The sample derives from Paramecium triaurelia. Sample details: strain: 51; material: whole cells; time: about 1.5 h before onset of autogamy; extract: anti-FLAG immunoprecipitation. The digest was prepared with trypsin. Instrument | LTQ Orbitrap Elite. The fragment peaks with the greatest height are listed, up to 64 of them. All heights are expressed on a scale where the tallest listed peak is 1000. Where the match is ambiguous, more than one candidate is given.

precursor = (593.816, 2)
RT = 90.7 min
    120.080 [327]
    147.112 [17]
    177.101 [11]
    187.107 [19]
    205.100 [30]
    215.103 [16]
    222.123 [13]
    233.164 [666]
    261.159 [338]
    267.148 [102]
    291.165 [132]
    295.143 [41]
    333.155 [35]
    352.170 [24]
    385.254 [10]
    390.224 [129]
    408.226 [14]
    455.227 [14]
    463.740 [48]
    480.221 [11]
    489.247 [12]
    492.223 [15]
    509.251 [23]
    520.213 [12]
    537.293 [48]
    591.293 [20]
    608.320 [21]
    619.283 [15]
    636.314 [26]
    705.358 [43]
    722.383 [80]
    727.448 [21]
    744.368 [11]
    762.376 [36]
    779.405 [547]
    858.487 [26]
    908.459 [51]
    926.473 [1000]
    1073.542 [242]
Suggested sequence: IFFGQGFVGSK, probability 99%
PTMs: none | Chemical formula: C58H83N13O14 | Intensity explained: 88% | Cleavages seen: 6 of 10 | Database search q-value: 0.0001
Fragment ions: 120.080 is F immonium | 147.112 is y1 | 233.164 is a2 | 261.159 is b2 | 267.148 is int(FF-CO) | 291.165 is y3 | 295.143 is int(FF) | 333.155 is int(FGQ) | 408.226 is b3 | 455.227 is y9-NH3++ | 463.740 is y9++ | 480.221 is int(FFGQ) | 705.358 is y7-NH3 | 722.383 is y7 | 762.376 is y8-NH3 | 779.405 is y8 | 908.459 is y9-H2O | 926.473 is y9 | 1073.542 is y10